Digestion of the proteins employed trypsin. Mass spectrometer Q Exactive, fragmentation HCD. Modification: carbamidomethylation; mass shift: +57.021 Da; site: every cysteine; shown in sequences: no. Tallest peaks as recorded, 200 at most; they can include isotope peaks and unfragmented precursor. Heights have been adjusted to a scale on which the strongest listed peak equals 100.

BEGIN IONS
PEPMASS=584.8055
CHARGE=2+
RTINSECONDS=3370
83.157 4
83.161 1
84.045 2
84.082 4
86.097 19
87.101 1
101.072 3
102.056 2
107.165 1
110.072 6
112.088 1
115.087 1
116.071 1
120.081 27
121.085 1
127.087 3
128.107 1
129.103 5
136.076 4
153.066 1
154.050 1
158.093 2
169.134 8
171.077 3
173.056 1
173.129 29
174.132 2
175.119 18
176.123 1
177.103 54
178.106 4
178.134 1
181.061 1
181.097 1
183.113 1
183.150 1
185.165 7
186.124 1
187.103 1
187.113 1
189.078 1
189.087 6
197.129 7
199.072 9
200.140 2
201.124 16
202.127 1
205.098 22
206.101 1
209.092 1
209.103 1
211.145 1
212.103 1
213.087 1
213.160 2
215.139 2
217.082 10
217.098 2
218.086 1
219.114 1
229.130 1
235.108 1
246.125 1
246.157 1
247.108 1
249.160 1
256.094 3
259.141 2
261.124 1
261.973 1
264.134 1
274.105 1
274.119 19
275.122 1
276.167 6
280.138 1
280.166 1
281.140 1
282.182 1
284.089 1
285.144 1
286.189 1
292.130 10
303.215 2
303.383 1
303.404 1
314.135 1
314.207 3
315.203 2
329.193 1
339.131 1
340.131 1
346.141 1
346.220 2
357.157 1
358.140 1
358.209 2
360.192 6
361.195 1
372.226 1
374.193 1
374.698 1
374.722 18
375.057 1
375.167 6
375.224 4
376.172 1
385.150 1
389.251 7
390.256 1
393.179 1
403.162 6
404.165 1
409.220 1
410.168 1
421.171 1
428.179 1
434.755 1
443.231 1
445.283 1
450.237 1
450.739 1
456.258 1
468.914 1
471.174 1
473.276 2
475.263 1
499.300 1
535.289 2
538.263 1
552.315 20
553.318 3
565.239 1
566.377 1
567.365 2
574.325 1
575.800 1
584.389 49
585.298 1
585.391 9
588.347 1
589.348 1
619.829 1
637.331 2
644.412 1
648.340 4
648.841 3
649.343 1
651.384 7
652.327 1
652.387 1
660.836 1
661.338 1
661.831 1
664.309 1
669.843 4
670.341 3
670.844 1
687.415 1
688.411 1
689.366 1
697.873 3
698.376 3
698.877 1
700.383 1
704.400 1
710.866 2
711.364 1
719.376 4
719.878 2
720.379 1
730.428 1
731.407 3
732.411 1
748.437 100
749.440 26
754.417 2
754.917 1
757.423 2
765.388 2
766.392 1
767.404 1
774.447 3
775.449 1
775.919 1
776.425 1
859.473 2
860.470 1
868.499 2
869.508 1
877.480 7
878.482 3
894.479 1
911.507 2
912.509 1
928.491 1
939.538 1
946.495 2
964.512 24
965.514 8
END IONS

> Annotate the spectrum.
{"175.119": "y1", "276.167": "y2", "389.251": "y3", "552.315": "y4", "651.384": "y5", "748.437": "y6", "374.722": "y6++", "877.480": "y7", "964.512": "y8", "205.098": "b2", "292.130": "b3", "421.171": "b4", "158.093": "y1-NH3", "259.141": "y2-NH3", "372.226": "y3-NH3", "535.289": "y4-NH3", "730.428": "y6-H2O", "731.407": "y6-NH3", "859.473": "y7-H2O", "946.495": "y8-H2O", "274.119": "b3-H2O", "403.162": "b4-H2O", "177.103": "a2", "264.134": "a3", "393.179": "a4", "575.800": "p-H2O++", "169.134": "int. PV-CO", "189.087": "int. SE-CO", "197.129": "int. PV", "199.072": "int. SE-H2O", "215.139": "int. IT", "217.082": "int. SE", "217.098": "int. FS-H2O", "235.108": "int. FS", "314.135": "int. SEP", "360.192": "int. PVY", "473.276": "int. PVYI", "574.325": "int. PVYIT", "84.045": "immonium E-H2O", "86.097": "immonium L/I", "102.056": "immonium E", "112.088": "immonium R-NH3", "120.081": "immonium F", "136.076": "immonium Y", "87.101": "immonium L/I isotope", "121.085": "immonium F isotope", "176.123": "y1 isotope", "178.106": "a2 isotope", "206.101": "b2 isotope", "218.086": "int. SE isotope", "275.122": "b3-H2O isotope", "361.195": "int. PVY isotope", "375.224": "y6++ isotope", "390.256": "y3 isotope", "404.165": "b4-H2O isotope", "553.318": "y4 isotope", "652.387": "y5 isotope", "732.411": "y6-NH3 isotope", "749.440": "y6 isotope", "860.470": "y7-H2O isotope", "878.482": "y7 isotope", "965.514": "y8 isotope"}

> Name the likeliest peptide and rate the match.
1. GFSEPVYITR - secure, 99%